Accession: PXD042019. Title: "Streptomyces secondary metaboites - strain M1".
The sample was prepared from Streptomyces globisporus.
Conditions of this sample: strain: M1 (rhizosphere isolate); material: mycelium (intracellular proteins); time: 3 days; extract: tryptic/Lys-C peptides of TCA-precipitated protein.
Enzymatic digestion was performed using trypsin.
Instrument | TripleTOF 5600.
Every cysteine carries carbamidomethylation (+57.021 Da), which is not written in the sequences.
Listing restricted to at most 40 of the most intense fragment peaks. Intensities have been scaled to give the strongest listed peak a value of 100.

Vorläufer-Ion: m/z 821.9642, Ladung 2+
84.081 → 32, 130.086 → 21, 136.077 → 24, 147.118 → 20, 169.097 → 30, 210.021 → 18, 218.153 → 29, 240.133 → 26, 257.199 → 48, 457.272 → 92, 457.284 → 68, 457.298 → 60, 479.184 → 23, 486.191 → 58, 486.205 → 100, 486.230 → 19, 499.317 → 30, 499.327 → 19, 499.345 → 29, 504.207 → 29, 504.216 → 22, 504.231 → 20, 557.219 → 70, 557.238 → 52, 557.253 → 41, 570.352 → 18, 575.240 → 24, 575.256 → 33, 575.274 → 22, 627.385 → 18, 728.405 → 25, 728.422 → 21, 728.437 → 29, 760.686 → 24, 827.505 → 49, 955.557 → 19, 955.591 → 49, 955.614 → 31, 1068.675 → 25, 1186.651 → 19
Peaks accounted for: imm(K-NH3) (84.081); y1-NH3 (130.086); imm(Y) (136.077); int(PA) (169.097); y2 (218.153); int(PAA) (240.133); y5 (457.272); b4-H2O (486.205); b4 (504.207); b5-H2O (557.238); y6 (570.352); b5 (575.240); y7 (627.385); y8 (728.437); y9 (827.505); y10 (955.591); y11 (1068.675); b11 (1186.651)
Top candidate: [-17.0265]-QQYTAIKVTGIPAAAK
How sure: confident
Modifications: cyclisation to pyroglutamate on the N-terminus | Elemental formula: C75H123N19O22 | Precursor error: +2.9 ppm | Matched intensity: 48% | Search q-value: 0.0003 | Taxon: Streptomyces globisporus | Measured neutral mass: 1641.914 Da | Stretches of unproven order: Q1-T4, P12-A14, A15-K16